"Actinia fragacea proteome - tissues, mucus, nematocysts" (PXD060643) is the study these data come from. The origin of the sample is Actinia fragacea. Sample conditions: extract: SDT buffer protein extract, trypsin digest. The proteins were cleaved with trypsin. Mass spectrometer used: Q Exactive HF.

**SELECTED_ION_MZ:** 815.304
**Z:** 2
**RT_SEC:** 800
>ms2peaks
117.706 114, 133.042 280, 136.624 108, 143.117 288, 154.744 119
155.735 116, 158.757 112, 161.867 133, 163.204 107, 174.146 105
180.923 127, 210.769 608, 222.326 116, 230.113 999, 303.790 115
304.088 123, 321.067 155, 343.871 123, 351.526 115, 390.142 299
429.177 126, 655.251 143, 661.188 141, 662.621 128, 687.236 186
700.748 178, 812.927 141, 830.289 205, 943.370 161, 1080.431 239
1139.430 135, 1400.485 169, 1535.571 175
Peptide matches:
#1 AVC[+57.0215]C[+57.0215]SDHIHC[+57.0215]C[+57.0215]PN [99%]
Theoretical neutral mass: 1628.5952 Da; Bonds covered: 6 of 12; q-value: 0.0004; Precursor neutral mass: 1628.593 Da; Termini: one end was not made by the enzyme; Order taken from the database: A1-C4, S5-H7, P12-N13
Ions assigned:
y2 230.113
y3 390.142
y5 687.236
y9 1139.430
b7 830.289
b8 943.370
b9 1080.431
b11 1400.485
b11^2 700.748
a2 143.117
int C[+57.0215]C[+57.0215] 321.067
immonium C(cam) 133.042